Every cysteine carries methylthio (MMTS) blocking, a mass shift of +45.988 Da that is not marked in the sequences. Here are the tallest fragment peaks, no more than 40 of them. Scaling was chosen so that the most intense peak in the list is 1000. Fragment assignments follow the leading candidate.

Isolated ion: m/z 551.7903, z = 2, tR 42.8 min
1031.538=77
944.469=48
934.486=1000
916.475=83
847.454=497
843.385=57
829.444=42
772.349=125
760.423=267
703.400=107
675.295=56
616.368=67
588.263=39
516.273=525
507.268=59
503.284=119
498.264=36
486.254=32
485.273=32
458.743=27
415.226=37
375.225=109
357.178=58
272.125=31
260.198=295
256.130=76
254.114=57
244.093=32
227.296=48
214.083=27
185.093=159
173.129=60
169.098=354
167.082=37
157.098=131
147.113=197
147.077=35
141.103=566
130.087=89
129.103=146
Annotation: 129.103 (y1-H2O); 130.087 (y1-NH3); 141.103 (a2); 147.113 (y1); 157.098 (int PS-CO); 167.082 (int PS-H2O); 169.098 (b2); 185.093 (int PS); 244.093 (int QD); 254.114 (int PSS-H2O); 256.130 (b3); 260.198 (y2); 272.125 (int PSS); 357.178 (int IQD); 375.225 (y3); 415.226 (y8-H2O 2+); 458.743 (y9-H2O 2+); 485.273 (y4-H2O); 486.254 (y4-NH3); 503.284 (y4); 507.268 (y10-H2O 2+); 516.273 (y10 2+); 616.368 (y5); 703.400 (y6); 760.423 (y7); 829.444 (y8-H2O); 843.385 (b9); 847.454 (y8); 916.475 (y9-H2O); 934.486 (y9); 1031.538 (y10)
Call: APSSGSIQDLK - high
Mods: none; Chemical formula: C46H79N13O18; Precursor error: -0.5 ppm; Intensity explained: 92%; Backbone bonds with an ion: 10 of 10; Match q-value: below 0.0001; Residues whose order the peaks leave open: none

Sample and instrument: The sample was obtained from Arabidopsis thaliana. Experimental condition: strain: Col-0; material: seedlings, 7-day-old; extract: streptavidin pull-down of biotinylated proteins, on-bead trypsin digest. Proteolysis was carried out with trypsin. The instrument was Orbitrap Exploris 480, and the fragmentation method was HCD.